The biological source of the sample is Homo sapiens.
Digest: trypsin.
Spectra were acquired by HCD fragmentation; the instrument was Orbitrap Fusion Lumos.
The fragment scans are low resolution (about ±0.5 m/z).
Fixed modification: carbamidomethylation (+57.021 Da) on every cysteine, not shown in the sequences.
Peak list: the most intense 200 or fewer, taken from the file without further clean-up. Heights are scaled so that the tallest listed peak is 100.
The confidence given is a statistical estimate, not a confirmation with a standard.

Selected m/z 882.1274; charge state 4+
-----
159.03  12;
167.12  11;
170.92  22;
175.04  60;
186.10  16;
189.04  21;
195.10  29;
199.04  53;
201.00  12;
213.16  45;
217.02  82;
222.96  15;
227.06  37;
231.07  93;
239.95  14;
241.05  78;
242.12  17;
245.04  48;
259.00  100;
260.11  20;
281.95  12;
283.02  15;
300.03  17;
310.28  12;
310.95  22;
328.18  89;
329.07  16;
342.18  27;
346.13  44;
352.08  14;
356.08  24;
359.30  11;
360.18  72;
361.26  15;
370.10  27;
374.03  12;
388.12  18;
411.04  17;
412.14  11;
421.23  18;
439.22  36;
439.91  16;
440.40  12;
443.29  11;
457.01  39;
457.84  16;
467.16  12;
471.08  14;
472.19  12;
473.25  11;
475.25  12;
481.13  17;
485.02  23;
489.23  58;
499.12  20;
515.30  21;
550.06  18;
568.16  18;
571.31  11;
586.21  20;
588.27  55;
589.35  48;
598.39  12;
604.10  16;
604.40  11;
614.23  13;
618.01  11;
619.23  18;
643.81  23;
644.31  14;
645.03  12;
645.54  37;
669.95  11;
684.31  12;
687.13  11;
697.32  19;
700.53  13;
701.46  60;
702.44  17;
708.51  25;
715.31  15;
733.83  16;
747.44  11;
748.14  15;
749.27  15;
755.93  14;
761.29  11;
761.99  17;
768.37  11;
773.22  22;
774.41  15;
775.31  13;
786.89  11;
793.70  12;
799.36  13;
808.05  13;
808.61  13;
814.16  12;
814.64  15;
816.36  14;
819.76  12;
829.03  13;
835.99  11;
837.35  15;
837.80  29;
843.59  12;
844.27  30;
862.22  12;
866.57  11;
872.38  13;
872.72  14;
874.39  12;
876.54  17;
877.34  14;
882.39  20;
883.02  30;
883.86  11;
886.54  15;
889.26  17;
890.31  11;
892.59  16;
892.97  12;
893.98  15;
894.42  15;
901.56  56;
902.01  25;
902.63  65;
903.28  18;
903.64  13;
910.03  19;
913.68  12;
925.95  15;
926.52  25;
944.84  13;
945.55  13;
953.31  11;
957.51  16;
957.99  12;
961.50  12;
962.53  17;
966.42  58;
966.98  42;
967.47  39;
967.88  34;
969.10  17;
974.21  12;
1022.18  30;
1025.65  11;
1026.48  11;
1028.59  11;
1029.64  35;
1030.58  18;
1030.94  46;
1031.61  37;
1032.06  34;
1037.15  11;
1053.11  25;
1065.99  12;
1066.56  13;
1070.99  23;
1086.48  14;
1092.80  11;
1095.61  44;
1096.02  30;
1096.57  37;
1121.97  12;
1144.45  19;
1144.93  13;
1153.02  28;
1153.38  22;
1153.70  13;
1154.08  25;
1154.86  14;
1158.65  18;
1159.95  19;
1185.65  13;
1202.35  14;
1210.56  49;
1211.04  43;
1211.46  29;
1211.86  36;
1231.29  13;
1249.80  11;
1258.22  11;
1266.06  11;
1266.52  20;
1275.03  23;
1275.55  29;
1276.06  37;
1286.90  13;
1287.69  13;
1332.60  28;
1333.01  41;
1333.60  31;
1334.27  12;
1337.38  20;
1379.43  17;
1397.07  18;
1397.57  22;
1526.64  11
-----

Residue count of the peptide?
29 residues long.

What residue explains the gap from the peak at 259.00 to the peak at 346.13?
The peaks are 87.13 apart, matching serine (S) with residue mass 87.03.

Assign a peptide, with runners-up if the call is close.
1. EESEEEEDEDDEEEEEEEKEKSLIVEGKR, 0.99

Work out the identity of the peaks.
- 175.04: y1
- 360.18: y3
- 489.23: y4
- 588.27: y5
- 701.46: y6
- 901.56: y8
- 1029.64: y9
- 1158.65: y10
- 902.01: y15(2+)
- 966.42: y16(2+)
- 1030.94: y17(2+)
- 1095.61: y18(2+)
- 1153.02: y19(2+)
- 1210.56: y20(2+)
- 1275.03: y21(2+)
- 1333.01: y22(2+)
- 1397.07: y23(2+)
- 259.00: b2
- 346.13: b3
- 604.10: b5
- 684.31: y6-NH3
- 241.05: b2-H2O
- 844.27: b7-H2O
- 231.07: a2
- 862.22: b7 or b14(2+)
- 361.26: y3+i
- 702.44: y6+i
- 1030.58: y9+i

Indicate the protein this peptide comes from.
Protein DEK (DEK, P35659), residues 30 to 58.